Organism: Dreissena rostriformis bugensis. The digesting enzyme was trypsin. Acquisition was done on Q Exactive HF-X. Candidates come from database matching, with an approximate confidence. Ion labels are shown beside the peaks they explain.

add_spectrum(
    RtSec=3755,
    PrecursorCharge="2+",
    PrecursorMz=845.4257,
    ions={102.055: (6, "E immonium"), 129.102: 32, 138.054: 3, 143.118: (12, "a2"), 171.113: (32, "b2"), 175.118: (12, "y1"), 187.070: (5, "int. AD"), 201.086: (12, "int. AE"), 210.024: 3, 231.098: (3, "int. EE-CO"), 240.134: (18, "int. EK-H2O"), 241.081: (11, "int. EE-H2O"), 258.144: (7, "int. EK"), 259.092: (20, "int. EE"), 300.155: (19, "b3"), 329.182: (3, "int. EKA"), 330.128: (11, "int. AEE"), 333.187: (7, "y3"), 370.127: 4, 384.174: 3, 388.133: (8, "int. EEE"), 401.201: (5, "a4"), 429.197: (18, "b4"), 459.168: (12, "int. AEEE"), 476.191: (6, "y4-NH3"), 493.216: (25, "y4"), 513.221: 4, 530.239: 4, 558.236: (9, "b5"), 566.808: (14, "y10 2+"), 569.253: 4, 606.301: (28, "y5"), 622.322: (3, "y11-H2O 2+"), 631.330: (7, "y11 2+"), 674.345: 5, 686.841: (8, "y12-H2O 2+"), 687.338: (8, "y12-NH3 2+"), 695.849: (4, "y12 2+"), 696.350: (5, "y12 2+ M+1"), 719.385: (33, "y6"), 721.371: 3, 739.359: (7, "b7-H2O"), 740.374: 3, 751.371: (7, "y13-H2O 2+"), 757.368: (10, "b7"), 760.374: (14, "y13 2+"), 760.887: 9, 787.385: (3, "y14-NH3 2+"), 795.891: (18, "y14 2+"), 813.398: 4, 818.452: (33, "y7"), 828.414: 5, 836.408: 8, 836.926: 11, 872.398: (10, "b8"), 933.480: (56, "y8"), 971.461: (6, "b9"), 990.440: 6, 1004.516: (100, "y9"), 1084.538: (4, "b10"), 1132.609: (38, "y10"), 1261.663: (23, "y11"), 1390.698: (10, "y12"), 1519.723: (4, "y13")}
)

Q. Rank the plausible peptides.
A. VAEEEKADVIIC[Carbamidomethyl]GTR, almost certain

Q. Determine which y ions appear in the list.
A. y1, y3, y4, y5, y6, y7, y8, y9, y10, y11, y12, y13 and y14.

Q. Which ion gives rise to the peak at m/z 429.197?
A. Peak at m/z 429.197, assigned b4: the first 4 residues (VAEE), charge 1+.

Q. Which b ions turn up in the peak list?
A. b2, b3, b4, b5, b7, b8, b9 and b10.

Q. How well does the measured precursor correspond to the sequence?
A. The theoretical m/z is 845.4274, which gives an error of -2.1 ppm.